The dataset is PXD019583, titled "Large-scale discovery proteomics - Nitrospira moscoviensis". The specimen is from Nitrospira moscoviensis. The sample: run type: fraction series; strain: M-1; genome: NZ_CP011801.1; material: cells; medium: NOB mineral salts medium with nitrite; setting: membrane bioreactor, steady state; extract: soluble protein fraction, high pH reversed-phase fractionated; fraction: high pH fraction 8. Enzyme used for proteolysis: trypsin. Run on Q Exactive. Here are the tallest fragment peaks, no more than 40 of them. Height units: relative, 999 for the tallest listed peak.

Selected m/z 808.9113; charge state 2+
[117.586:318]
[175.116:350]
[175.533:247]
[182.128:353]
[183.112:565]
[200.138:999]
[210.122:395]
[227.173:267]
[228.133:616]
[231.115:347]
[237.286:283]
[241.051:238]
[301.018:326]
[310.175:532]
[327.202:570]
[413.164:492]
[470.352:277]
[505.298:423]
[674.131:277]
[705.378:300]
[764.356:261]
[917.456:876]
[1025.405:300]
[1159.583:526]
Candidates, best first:
  QVVMLEPDAESTAVK, probable
Theoretical neutral mass: 1615.8127 Da
Share of listed intensity explained: 60%
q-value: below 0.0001
Source protein: TonB C-terminal domain-containing protein (NITMOv2_4545, A0A0K2GJ92)
Protein's organism: Nitrospira moscoviensis
Precursor neutral mass: 1615.808 Da
Residues whose order the peaks leave open: Q1-V2, L5-E6, P7-D8, A9-E10, S11-K15
Explained peaks: y5 505.298, y7 705.378, y9 917.456, y11 1159.583, b2 228.133, b3 327.202, b2-H2O 210.122, b3-NH3 310.175, a2 200.138, int. VM 231.115, int. EPDA 413.164